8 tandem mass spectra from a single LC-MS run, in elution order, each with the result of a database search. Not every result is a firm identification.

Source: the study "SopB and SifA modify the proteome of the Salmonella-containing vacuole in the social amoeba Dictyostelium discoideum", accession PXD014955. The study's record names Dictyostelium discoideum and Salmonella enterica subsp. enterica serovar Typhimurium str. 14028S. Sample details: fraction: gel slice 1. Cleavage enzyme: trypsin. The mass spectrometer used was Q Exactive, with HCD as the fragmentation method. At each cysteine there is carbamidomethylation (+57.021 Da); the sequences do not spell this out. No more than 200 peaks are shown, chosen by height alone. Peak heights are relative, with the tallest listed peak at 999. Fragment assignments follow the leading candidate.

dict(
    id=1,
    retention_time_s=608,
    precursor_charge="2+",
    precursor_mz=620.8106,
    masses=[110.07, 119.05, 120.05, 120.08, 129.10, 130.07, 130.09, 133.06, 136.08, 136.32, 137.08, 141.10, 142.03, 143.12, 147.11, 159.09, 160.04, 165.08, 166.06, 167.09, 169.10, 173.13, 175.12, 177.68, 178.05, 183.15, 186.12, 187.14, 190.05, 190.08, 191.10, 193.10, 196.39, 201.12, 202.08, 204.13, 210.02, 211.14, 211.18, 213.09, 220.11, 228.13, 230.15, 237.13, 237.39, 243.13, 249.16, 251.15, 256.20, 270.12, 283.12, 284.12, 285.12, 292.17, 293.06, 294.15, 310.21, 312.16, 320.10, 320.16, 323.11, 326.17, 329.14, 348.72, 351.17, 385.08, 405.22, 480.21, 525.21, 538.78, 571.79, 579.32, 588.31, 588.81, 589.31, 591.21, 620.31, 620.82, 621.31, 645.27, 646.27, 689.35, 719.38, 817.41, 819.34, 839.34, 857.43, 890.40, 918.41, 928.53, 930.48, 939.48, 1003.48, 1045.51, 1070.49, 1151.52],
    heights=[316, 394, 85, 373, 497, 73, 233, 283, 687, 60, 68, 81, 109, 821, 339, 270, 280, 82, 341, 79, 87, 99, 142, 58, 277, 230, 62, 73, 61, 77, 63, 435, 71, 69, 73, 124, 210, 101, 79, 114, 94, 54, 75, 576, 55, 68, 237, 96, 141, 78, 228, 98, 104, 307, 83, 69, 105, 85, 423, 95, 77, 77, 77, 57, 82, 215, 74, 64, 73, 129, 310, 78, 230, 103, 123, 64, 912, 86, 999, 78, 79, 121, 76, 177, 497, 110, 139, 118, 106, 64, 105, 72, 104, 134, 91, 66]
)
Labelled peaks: no ion series assigned
Plausible peptides: unknown
Observed mass: 1239.607 Da

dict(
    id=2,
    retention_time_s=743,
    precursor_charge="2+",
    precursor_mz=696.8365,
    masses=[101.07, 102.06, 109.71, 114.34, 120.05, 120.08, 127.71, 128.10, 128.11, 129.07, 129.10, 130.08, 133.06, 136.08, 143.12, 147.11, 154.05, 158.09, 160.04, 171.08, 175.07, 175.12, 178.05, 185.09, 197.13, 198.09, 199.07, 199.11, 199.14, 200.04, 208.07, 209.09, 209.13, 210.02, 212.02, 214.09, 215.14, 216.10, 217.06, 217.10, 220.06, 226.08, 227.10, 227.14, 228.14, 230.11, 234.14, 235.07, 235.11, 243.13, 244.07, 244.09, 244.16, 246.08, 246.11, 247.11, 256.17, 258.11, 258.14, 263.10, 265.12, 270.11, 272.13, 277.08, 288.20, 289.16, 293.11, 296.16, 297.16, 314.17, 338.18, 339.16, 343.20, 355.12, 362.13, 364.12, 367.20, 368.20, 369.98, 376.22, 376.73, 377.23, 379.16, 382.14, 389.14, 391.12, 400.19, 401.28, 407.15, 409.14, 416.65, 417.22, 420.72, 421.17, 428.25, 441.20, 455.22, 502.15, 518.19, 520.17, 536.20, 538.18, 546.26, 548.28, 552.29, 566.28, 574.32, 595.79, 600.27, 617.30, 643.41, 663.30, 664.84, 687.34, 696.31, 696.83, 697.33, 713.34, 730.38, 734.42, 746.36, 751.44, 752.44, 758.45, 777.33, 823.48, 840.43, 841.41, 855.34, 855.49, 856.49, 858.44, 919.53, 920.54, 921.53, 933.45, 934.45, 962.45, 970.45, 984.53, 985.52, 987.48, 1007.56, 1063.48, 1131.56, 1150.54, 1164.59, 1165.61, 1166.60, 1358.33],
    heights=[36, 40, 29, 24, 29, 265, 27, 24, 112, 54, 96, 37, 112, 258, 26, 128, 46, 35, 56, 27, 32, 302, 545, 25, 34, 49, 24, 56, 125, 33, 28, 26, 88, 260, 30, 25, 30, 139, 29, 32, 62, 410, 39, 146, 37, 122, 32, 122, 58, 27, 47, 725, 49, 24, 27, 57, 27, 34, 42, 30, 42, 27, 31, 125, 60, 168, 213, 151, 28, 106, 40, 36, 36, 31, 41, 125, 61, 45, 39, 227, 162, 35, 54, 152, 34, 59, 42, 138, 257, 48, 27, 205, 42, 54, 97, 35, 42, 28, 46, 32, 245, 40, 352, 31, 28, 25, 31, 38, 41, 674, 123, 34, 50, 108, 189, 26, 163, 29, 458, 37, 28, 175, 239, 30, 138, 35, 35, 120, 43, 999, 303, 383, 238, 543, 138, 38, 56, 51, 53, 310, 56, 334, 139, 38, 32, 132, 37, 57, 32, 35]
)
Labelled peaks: E immonium at 102.06 | y1-NH3 at 158.09 | b2 at 175.07 | y1 at 175.12 | b3-H2O at 244.09 | y2 at 288.20 | int(SM(+15.99)E) at 364.12 | b4-H2O at 391.12 | y3 at 401.28 | b4 at 409.14 | y7++ at 428.25 | b5-H2O at 520.17 | b5 at 538.18 | y9++ at 566.28 | y5 at 643.41 | prec-CH4SO++ at 664.84 | prec++ at 696.83 | y7 at 855.49 | y7 iso1 at 856.49 | y8 at 984.53 | y9 at 1131.56
Plausible peptides: {"SSSM(+15.99)EPDEIILR": 0.85}
Modifications: oxidation on M4
Chemical formula: C57H97N15O23S
Backbone bonds with an ion: 8 of 11
Observed mass: 1391.658 Da

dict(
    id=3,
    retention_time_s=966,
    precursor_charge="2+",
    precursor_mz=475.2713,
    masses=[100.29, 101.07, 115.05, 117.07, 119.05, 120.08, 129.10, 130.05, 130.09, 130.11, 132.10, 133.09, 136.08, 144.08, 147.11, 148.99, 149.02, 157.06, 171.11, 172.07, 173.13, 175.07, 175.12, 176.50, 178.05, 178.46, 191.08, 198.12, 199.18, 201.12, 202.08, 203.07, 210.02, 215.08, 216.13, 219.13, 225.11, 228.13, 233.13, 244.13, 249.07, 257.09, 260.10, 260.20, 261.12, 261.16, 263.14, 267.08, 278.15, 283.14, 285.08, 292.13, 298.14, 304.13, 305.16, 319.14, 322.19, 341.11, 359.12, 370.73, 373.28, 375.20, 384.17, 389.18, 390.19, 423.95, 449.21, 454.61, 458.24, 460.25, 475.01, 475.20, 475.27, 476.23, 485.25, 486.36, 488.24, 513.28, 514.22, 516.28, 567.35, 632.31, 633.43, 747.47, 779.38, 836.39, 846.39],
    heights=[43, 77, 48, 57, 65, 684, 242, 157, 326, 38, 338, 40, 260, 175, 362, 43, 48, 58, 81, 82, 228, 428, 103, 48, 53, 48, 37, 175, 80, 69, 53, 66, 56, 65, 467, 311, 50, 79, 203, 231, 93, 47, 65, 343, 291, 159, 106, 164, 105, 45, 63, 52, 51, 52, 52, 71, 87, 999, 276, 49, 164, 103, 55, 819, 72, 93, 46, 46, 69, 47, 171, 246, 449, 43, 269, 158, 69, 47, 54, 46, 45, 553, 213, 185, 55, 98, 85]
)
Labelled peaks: F immonium at 120.08 | y1-H2O at 129.10 | y1-NH3 at 130.09 | y1-H2O iso1 at 130.11 | y1 at 147.11 | a2 at 175.07 | b2 at 203.07 | y2 at 260.20 | y3 at 373.28 | int(NFL) at 375.20 | prec++ at 475.27 | y4 at 486.36 | y5 at 633.43 | y6 at 747.47
Plausible peptides: {"DSNFLLLK": 0.45, "DSNFLILK": 0.45}
Observed mass: 948.528 Da

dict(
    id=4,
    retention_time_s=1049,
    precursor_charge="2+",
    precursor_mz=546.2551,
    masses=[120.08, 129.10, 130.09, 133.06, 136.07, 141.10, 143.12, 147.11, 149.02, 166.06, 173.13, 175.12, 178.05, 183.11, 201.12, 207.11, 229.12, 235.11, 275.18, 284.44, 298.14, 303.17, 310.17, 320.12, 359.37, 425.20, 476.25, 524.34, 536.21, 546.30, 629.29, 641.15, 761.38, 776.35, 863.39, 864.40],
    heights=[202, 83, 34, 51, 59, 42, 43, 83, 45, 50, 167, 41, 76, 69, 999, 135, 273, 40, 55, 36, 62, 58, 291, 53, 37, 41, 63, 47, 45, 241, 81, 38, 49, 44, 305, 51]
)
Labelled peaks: F immonium at 120.08 | y1-H2O at 129.10 | y1-NH3 at 130.09 | Y immonium at 136.07 | y1 at 147.11 | a2 at 201.12 | int(SF-CO) at 207.11 | b2 at 229.12 | int(SF) at 235.11 | b3-H2O at 298.14 | y2 at 310.17 | int(GFD) at 320.12 | y3 at 425.20 | y5 at 629.29 | y6 at 776.35 | y7 at 863.39 | y7 iso1 at 864.40
Plausible peptides: {"DLSFGFDYK": 0.95}
Modifications: none
Chemical formula: C52H70N10O16
Backbone bonds with an ion: 6 of 8
Observed mass: 1090.496 Da

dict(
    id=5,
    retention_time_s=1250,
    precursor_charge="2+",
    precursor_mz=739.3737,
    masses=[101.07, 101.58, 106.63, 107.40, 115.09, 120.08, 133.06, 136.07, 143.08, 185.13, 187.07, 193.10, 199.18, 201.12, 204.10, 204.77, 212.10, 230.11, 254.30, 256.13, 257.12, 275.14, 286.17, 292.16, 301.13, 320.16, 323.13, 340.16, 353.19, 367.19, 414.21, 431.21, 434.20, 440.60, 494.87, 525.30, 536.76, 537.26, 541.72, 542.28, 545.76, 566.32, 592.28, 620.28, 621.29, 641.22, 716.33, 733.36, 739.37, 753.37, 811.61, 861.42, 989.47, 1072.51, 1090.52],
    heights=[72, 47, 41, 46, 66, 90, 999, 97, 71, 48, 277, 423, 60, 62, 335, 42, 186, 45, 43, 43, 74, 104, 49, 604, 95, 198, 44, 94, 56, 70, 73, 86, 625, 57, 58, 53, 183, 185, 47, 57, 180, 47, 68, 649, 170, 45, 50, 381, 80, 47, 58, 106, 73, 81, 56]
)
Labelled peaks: no ion series assigned
Plausible peptides: unknown
Observed mass: 1476.733 Da

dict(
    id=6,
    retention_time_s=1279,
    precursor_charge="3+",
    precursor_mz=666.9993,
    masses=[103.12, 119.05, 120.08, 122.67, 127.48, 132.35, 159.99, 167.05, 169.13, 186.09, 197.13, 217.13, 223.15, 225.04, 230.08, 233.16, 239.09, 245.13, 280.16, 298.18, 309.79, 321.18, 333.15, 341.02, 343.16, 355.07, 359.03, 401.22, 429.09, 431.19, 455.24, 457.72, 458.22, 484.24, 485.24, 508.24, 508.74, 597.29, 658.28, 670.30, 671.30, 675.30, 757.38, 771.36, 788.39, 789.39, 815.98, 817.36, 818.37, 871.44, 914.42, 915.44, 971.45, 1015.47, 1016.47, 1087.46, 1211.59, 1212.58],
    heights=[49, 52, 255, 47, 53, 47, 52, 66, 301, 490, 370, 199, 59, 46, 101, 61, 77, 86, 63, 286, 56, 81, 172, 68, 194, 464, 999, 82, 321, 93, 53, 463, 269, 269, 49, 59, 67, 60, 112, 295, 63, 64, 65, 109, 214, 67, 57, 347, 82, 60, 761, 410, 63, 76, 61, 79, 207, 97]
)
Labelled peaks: F immonium at 120.08 | int(PV-CO) at 169.13 | b2 at 186.09 | int(PV) at 197.13 | int(PF-CO) at 217.13 | int(DN) at 230.08 | int(PF) at 245.13 | int(PVT-H2O) at 280.16 | int(PVT) at 298.18 | y3 at 321.18 | b3 at 333.15 | int(LDN) at 343.16 | int(PFAD) at 431.19 | y8++ at 457.72 | y8++ iso1 at 458.22 | y4 at 484.24 | y4 iso1 at 485.24 | y9++ at 508.24 | y11-H2O++ at 597.29 | b6-NH3 at 658.28 | y6 at 670.30 | y6 iso1 at 671.30 | b6 at 675.30 | b7-NH3 at 771.36 | b7 at 788.39 | b7 iso1 at 789.39 | y7 at 817.36 | y7 iso1 at 818.37 | y8 at 914.42 | y9 at 1015.47 | y9 iso1 at 1016.47 | y11 at 1211.59 | y11 iso1 at 1212.58
Plausible peptides: {"ANFLDNIPVTPFADYSSK": 0.99}
Modifications: none
Chemical formula: C92H135N21O29
Backbone bonds with an ion: 10 of 17
Observed mass: 1997.976 Da

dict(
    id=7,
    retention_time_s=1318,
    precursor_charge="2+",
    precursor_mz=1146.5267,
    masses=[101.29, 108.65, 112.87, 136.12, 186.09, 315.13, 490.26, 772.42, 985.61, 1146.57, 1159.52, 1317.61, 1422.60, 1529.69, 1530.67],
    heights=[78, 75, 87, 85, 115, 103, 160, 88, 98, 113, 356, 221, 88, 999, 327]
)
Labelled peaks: b2 at 186.09 | b3 at 315.13 | y4 at 490.26 | y9 at 1159.52 | y11 at 1317.61 | y13 at 1529.69
Plausible peptides: {"ANEFSTLPDSAPYFFDSIDR": 0.90}
Modifications: none
Chemical formula: C104H146N24O35
Backbone bonds with an ion: 6 of 19
Observed mass: 2291.039 Da

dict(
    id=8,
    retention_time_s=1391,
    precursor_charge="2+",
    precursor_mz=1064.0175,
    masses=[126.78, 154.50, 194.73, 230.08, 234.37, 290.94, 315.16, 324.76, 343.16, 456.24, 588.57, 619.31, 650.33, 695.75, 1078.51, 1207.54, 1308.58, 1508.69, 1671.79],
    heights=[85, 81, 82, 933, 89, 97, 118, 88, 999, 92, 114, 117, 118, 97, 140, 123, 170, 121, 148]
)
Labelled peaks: b2 at 230.08 | a3 at 315.16 | b3 at 343.16 | b4 at 456.24 | b5 at 619.31 | y6 at 650.33 | y10 at 1078.51 | y11 at 1207.54 | y15 at 1671.79
Plausible peptides: {"DNIIYSLTEVEEASESLSK": 0.90}
Modifications: none
Chemical formula: C91H147N21O37
Backbone bonds with an ion: 7 of 18
Observed mass: 2126.020 Da